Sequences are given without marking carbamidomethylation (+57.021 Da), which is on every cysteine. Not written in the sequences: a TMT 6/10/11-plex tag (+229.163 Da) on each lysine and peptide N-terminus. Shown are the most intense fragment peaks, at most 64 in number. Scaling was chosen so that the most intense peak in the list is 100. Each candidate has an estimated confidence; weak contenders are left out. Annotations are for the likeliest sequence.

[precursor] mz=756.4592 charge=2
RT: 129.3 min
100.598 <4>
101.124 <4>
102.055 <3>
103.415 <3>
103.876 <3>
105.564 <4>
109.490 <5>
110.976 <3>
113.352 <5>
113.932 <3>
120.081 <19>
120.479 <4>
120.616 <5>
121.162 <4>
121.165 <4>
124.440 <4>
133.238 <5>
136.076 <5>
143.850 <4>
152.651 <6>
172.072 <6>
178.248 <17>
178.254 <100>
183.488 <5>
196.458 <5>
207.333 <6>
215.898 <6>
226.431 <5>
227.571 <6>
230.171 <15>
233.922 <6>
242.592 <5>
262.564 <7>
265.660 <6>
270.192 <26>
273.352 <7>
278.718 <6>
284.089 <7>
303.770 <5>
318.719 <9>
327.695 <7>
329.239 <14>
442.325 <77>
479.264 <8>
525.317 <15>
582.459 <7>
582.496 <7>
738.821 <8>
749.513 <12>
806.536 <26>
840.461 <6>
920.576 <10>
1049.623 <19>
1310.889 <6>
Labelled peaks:
102.055,imm E
120.081,imm F
230.171,cleaved tag
329.239,b1
442.325,b2
479.264,PPLGN internal
749.513,b5
806.536,b6
920.576,b7
1049.623,b8
Candidate: VIPPLGNEFIAL
Estimated probability: 99%
Theoretical neutral mass: 1510.8962 Da
Precursor mass error: +5.1 ppm
Share of listed intensity explained: 36%
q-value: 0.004
From protein: Polar amino acid ABC transporter, inner membrane subunit (Dhaf_4751, B8FYZ4)
Position in protein: 149-160
Precursor neutral mass: 1510.904 Da

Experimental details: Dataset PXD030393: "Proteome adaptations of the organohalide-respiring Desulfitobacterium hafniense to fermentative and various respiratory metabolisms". The specimen is from Desulfitobacterium hafniense DCB-2. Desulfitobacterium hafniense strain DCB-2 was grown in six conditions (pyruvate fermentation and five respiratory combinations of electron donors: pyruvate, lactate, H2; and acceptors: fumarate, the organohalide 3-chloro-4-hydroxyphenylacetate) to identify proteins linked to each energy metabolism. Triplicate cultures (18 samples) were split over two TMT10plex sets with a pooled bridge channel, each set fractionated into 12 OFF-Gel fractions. Experimental condition: strain: DCB-2; material: cells; extract: OFF-Gel peptide fraction; fraction: 01. The proteins underwent trypsin digestion. The measurements used Orbitrap Fusion Lumos as the mass spectrometer and HCD for fragmentation.